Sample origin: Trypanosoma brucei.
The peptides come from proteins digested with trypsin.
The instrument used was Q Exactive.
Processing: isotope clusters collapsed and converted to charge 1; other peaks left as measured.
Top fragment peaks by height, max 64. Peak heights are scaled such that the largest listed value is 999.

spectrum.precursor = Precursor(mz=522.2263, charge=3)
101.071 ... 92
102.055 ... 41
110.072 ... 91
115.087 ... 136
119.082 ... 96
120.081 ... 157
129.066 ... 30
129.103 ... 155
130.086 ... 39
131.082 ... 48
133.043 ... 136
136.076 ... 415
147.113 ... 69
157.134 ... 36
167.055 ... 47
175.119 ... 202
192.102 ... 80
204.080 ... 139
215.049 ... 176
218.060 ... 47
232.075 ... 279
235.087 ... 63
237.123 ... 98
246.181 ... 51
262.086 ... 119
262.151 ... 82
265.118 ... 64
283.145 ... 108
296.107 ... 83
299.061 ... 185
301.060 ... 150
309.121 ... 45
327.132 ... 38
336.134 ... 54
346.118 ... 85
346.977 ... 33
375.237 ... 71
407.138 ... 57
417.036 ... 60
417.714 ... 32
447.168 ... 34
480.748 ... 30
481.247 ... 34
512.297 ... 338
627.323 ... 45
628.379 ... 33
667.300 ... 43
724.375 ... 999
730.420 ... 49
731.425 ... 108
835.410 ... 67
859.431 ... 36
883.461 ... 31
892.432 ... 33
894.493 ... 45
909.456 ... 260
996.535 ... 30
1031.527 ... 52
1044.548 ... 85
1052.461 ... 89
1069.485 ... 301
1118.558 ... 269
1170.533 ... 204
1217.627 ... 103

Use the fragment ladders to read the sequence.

The neutral mass of the precursor (m/z 522.2263, 3+) is 1563.657 Da.

Reading the y ions from the C-terminus, with water plus a proton (19.018) as the start:
y1 175.119: +156.101 = R
y2 262.151: +87.032 = S
y3 375.237: +113.086 = L/I
y4 512.297: +137.060 = H
y5 627.323: +115.026 = D
y6 724.375: +97.052 = P
y8 909.456: +185.081 = a mass that would fit A + N, or G + Q
y9 1069.485: +160.029 = C(+57.02)
y10 1170.533: +101.048 = T
Last y ion to MH+: 394.13 = a gap, left open

These singly charged ions give only part of the sequence: {394.13}TC[Carbamidomethyl]{185.081}PDHLSR. Mass does not tell L from I, so L stands for either.

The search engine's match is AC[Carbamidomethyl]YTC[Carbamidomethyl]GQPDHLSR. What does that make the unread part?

AC[Carbamidomethyl]Y accounts for the 394.13 gap (calc. 394.131).
GQ accounts for the 185.081 gap (calc. 185.080).
Its calculated mass is 1563.656 Da, and the precursor gives 1563.657.

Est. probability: 0.99
Annotation: Imm-Q (101.071), Imm-H (110.072), Imm-C(cam) (133.043), Imm-Y (136.076), y1 (175.119), a2 (204.080), internal C[Carbamidomethyl]G (218.060), b2 (232.075), internal YT-CO (237.123), internal TC[Carbamidomethyl] (262.086), y2 (262.151), internal YT (265.118), internal C[Carbamidomethyl]GQ (346.118), y3 (375.237), y7-H2O++ (417.714), internal TC[Carbamidomethyl]GQ (447.168), y4 (512.297), y5 (627.323), y11++ (667.300), y6 (724.375), y7-NH3 (835.410), y8-NH3 (892.432), y8 (909.456), y9-NH3 (1052.461), y9 (1069.485), y10 (1170.533)